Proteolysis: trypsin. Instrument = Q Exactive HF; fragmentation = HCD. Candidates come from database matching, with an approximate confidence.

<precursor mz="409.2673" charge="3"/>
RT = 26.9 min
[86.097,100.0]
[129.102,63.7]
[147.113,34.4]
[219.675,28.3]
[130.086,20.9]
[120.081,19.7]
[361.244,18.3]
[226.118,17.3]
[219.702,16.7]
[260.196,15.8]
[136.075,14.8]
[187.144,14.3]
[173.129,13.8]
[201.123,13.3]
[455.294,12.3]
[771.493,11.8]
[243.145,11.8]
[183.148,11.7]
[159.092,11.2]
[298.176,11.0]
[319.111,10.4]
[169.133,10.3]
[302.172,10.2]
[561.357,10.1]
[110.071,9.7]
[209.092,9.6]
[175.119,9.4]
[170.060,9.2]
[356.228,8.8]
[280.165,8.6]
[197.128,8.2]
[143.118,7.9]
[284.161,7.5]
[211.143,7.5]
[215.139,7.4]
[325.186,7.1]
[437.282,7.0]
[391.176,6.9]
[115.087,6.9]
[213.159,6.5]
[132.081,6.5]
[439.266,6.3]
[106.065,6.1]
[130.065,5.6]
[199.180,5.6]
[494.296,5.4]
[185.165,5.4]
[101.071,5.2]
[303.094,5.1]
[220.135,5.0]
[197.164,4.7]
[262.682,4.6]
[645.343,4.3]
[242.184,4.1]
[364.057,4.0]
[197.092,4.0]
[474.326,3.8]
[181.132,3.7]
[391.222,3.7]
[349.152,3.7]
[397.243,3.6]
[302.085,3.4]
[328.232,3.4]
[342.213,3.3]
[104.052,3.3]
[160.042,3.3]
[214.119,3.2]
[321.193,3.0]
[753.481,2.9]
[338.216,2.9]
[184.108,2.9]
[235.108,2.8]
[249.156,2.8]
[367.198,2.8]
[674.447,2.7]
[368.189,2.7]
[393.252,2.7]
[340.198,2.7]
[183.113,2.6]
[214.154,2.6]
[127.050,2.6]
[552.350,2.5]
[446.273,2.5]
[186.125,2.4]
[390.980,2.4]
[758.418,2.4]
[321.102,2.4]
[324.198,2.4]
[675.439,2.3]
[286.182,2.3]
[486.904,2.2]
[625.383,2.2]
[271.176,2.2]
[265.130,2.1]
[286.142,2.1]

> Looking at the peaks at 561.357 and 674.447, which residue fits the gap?
The gap equals 113.090 and corresponds to leucine or isoleucine (L/I), which has a residue mass of 113.084.

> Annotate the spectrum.
147.113 y1 +K | 260.196 y2 +L | 361.244 y3 +T | 474.326 y4 +I | 561.357 y5 +S | 674.447 y6 +L | 771.493 y7 +P | 214.119 b2 +VN | 342.213 b3 +K | 455.294 b4 +I | 552.350 b5 +P | 129.102 y1-H2O | 130.086 y1-NH3 | 242.184 y2-H2O | 753.481 y7-H2O | 197.092 b2-NH3 | 325.186 b3-NH3 | 437.282 b4-H2O | 186.125 a2 | 280.165 int. PLS-H2O | 284.161 int. SIT-H2O | 298.176 int. PLS | 302.172 int. SIT | 356.228 int. NKI | 86.097 imm(L/I)

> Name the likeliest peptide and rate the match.
VNKIPLSITLK - very high